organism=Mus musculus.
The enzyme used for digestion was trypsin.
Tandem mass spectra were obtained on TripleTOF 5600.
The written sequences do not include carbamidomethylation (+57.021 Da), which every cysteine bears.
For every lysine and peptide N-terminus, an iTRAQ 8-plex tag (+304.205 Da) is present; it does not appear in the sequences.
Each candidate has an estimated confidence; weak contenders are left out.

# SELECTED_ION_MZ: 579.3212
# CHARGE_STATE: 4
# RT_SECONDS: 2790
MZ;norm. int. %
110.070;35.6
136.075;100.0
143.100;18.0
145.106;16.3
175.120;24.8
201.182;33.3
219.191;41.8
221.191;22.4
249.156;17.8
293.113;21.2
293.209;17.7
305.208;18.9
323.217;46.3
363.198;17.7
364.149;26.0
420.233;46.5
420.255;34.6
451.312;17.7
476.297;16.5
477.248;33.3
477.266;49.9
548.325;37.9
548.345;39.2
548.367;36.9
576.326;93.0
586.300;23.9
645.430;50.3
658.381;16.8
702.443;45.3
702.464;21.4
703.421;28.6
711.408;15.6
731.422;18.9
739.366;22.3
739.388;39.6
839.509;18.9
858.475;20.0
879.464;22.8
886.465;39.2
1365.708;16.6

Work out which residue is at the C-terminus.
Lysine, i.e. K.

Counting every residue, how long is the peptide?
Peptide length = 15 residues.

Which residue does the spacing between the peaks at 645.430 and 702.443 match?
The spacing of 57.013 matches glycine (G), whose residue mass is 57.021.

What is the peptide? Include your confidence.
  DGVYFLYEALHGPPK - 99%

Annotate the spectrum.
110.070 [imm. H], 136.075 [imm. Y], 293.113 [internal-YE], 323.217 [y3++], 364.149 [internal-YEA], 420.233 [b1], 420.255 [y5++], 451.312 [y1], 477.266 [b2], 548.325 [a3], 548.367 [y2], 576.326 [b3], 645.430 [y3], 658.381 [y9++], 702.443 [y4], 739.388 [b4], 839.509 [y5], 886.465 [b5]

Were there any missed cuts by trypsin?
The peptide contains none.

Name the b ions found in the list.
b1, b2, b3, b4 and b5.